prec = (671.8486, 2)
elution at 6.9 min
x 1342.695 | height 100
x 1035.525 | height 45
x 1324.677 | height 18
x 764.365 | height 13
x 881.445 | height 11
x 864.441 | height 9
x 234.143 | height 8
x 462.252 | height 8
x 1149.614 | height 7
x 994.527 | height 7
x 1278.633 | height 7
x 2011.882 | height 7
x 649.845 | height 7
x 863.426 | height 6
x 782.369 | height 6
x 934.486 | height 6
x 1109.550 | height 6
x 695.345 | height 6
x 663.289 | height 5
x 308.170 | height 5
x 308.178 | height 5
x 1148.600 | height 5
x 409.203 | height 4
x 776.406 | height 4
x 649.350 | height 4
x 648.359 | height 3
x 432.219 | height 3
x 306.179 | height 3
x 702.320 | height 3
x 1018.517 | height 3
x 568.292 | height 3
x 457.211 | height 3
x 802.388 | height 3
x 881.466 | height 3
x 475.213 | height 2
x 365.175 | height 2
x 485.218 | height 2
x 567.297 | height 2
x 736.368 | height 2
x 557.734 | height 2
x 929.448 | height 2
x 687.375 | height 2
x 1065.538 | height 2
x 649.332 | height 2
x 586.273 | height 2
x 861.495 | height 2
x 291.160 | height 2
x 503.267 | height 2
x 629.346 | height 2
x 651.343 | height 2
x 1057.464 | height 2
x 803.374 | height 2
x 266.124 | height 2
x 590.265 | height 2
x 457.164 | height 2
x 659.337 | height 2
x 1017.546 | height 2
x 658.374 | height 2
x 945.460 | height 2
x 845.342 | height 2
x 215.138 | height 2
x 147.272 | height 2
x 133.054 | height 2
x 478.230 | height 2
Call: H(cam)LTSAQSVLDSK
Match probability: 0.50
Runners-up: (cam)-HLTSAQSVLDSK, probability 0.35
These differ only in where the modification sits.
Protein's organism: Mus musculus
Precursor neutral mass: 1341.683 Da
Matched peaks, taking the likeliest candidate: 1342.70: prec, 1035.53: y10, 764.37: b7-18, 881.45: b8, 234.14: y2, 462.25: y4, 994.53: b9, 863.43: b8-18, 782.37: b7, 934.49: y9, 1109.55: b10, 695.35: b6, 308.17: b2, 1148.60: y11, 776.41: y7, 648.36: y6, 432.22: b8-18^2, 1018.52: y10-17, 567.30: b5, 478.23: b4-18

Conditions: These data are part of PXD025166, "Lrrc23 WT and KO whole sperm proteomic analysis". Sample origin: Mus musculus. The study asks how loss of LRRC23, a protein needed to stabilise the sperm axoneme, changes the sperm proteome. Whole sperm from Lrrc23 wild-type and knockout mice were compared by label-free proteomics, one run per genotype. Sample conditions: material: sperm; genotype: Lrrc23 knockout; extract: urea lysate, trypsin digest. Proteins were digested with trypsin. Mass spectrometer used: timsTOF Pro.